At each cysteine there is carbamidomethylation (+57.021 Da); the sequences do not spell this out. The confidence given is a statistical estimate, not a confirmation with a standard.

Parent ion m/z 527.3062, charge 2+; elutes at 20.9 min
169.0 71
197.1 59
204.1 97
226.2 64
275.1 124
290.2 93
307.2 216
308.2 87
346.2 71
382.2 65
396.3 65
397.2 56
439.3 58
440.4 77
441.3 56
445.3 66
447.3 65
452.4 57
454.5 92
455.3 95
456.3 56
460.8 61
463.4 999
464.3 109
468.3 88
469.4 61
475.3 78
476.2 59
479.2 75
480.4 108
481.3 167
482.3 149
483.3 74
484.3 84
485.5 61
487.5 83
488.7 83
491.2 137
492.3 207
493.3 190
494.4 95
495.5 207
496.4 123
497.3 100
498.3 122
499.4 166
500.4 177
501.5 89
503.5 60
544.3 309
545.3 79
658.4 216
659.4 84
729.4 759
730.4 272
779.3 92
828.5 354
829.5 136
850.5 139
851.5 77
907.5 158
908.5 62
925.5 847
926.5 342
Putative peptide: KPVANPTAAGK
Assignment confidence: 0.99
Modifications: none; Elemental formula: C46H80N14O14; Precursor error: +0.0 ppm; Backbone bonds with an ion: 10 of 10; Protein match: Elongation of fatty acids protein (TCDM_05391, V5BIX9); Organism: Trypanosoma cruzi; Order taken from the database: none
Peak assignments:
204.1 y2
275.1 y3
346.2 y4
447.3 y5
544.3 y6
658.4 y7
729.4 y8
828.5 y9
925.5 y10
463.4 y10(2+)
226.2 b2
396.3 b4
779.3 b8
850.5 b9
907.5 b10
307.2 b3-H2O
492.3 b5-H2O
454.5 b10(2+) or y10-H2O(2+)
545.3 y6 iso1
659.4 y7 iso1
730.4 y8 iso1
829.5 y9 iso1
851.5 b9 iso1
926.5 y10 iso1

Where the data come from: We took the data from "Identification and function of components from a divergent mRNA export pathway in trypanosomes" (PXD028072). Sampled organism(s): Trypanosoma cruzi Dm28c. Recorded for this sample: strain: Dm28c; genotype: wild type. Digest: trypsin. The mass spectrometer used for acquisition was LTQ Orbitrap XL ETD. Fragment tolerance: 0.5 m/z.